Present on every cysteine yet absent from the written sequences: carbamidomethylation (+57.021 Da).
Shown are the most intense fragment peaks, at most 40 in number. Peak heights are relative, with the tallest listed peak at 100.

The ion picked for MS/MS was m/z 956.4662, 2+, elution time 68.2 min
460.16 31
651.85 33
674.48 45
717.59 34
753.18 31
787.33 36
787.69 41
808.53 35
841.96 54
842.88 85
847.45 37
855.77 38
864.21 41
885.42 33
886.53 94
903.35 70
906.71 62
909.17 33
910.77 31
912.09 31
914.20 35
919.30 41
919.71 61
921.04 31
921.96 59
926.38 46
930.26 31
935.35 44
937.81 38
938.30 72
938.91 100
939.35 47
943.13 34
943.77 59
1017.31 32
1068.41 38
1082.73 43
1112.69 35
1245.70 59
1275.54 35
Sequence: DMMSSDPYVVLTLGQQK - 90%
PTMs: none
Calculated mass: 1910.9118 Da
Matched intensity: 15%
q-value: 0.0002
Observed mass: 1910.918 Da
Residues the ladder does not order: D1-D6, P7-V9, T12-L13, G14-K17
Assignments: 460.16 = y4 | 674.48 = y6 | 787.69 = y7 | 886.53 = y8 | 1245.70 = y11

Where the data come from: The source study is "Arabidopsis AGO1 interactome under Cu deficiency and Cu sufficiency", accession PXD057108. The sample material stems from Arabidopsis thaliana. Cleavage enzyme: trypsin. Fragmentation by CID; spectra measured on Orbitrap Fusion. Fragment tolerance: 0.5 m/z.